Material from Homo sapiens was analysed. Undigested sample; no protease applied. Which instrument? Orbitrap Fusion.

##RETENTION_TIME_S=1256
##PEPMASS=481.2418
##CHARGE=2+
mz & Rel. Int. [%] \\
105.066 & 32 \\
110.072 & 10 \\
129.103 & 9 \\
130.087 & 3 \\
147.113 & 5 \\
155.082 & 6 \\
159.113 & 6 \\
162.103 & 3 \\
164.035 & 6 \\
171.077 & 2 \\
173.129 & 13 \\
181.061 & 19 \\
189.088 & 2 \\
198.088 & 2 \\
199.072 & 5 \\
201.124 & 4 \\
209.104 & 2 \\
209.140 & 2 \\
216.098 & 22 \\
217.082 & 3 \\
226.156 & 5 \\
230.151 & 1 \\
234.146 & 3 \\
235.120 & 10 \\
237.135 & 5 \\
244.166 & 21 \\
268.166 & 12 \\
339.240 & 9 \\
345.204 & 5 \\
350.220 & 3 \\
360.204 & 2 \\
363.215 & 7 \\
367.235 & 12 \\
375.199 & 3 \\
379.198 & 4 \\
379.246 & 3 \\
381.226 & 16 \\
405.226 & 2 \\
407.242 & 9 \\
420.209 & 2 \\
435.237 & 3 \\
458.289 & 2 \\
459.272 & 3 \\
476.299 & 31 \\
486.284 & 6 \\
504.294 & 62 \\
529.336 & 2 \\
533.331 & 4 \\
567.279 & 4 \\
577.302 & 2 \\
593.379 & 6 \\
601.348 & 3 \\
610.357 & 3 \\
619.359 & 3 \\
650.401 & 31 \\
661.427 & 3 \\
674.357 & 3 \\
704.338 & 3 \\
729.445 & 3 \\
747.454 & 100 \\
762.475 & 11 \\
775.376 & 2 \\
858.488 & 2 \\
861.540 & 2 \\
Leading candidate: SVAHFGSEK, probability 0.90
Formula: C42H64N12O14; Bond coverage: 5 of 8; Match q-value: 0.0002; Source protein: E3 SUMO-protein ligase ZNF451 (ZNF451, Q9Y4E5); Residues: 819-827
Identified fragments:
110.07 → H immonium
129.10 → y1-H2O
130.09 → y1-NH3
147.11 → y1
159.11 → a2
230.15 → a3
420.21 → y4
567.28 → y5
704.34 → y6
775.38 → y7
Probable second peptide in the scan: SQPGLVHPK [z=2] - b2 216.10, y2 244.17, y3 381.23, y5 593.38, y6 650.40, y7 747.45